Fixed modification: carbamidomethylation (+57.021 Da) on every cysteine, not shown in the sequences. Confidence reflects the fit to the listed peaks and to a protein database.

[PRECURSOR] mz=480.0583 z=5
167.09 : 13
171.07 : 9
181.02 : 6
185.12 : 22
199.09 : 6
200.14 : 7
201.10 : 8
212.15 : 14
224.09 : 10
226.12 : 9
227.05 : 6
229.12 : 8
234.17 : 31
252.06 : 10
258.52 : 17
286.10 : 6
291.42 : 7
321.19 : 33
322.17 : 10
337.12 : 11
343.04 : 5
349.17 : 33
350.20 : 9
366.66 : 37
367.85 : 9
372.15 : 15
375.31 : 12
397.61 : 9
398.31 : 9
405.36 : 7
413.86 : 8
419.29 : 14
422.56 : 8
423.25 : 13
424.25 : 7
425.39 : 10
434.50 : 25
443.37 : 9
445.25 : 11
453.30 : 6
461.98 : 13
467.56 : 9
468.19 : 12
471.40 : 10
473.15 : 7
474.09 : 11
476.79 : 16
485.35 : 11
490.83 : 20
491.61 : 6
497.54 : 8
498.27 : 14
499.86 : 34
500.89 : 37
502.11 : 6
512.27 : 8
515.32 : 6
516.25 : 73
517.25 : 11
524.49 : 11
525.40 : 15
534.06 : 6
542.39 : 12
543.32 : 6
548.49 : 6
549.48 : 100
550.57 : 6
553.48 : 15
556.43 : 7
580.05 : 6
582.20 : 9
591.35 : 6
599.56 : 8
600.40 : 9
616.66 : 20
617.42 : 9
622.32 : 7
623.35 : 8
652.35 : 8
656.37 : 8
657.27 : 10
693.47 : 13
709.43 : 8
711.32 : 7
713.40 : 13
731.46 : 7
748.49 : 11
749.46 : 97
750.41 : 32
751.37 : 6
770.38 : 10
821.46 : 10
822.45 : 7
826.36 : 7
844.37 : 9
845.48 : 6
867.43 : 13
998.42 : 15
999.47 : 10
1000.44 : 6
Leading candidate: MPGGPK[+8.0142]PGGGPGLSTPGGHPK[+8.0142]PPHR[+10.0083] (near certain, 99%)
PTMs: a heavy SILAC label on K6, a heavy SILAC label on K21 and a heavy SILAC label on R25; Mass error: +0.4 ppm; Matched intensity: 42%; Taxon: Homo sapiens; Precursor neutral mass: 2395.255 Da
Ion assignments:
ion	m/z
y10(2+)	549.48
y6	749.46
y4	516.25
y9(2+)	500.89
b12(2+)	499.86
y6 isotope	750.41
y1	185.12
precursor-H2O(5+)	476.79
b12	998.42
y3	419.29
y4-H2O	498.27
y1-H2O	167.09
y4 isotope	517.25
b11(2+)	471.40
b9-NH3	770.38
b12 isotope	999.47
y2	322.17
b10	844.37
b7-NH3	656.37
b2	229.12
y5	652.35
a2	201.10
b10-H2O	826.36
y6-H2O	731.46
b3	286.10
b4	343.04

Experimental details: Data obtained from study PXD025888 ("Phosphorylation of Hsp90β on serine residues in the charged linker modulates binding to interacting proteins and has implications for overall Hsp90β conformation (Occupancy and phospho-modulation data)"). organism=Homo sapiens. Mass spectrometer: Orbitrap Fusion. Expect fragment mass errors of up to 0.5 m/z.